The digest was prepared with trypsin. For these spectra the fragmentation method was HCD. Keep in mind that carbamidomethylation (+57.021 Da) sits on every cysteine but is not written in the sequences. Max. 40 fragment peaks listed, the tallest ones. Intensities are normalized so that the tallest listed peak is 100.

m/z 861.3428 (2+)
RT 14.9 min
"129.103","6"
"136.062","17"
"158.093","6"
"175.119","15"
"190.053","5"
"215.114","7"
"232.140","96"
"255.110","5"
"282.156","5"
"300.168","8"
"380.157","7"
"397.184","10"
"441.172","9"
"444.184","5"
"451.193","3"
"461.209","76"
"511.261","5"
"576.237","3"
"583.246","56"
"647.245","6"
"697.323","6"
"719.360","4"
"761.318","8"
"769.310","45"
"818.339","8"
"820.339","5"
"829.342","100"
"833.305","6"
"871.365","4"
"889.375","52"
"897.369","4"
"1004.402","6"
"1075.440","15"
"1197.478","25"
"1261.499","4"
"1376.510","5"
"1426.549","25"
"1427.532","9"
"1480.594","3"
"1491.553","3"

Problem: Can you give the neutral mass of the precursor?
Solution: 1720.671 Da, found by subtracting 1.00728 from the m/z and multiplying the difference by 2.

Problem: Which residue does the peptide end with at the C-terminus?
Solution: R, arginine.

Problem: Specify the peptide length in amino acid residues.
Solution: The peptide is 18 residues long.

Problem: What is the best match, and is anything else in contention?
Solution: [Acetyl]-M[Oxidation]RDADADAGGGADGGDGR (very high)

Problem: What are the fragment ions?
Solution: 158.09 y1-NH3, 175.12 y1, 190.05 b1, 215.11 y2-NH3, 232.14 y2, 282.16 b2-CH4SO, 397.18 b3-CH4SO, 444.18 y5-NH3, 461.21 y5, 576.24 y6, 583.25 b5-CH4SO, 647.25 b5, 761.32 y9, 769.31 b7-CH4SO, 818.34 y10, 829.34 precursor-CH4SO++, 833.31 b7, 871.37 y11-H2O, 889.38 y11, 897.37 b9-CH4SO, 1004.40 y12, 1075.44 y13, 1197.48 b13-CH4SO, 1426.55 b16-CH4SO

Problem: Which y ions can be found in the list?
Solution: y1, y2, y5, y6, y9, y10, y11, y12 and y13.

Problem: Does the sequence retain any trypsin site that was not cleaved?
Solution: Number missed: 1, directly after R2.

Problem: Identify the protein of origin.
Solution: EKC/KEOPS complex subunit LAGE3 (LAGE3, Q14657), residues 1 to 18.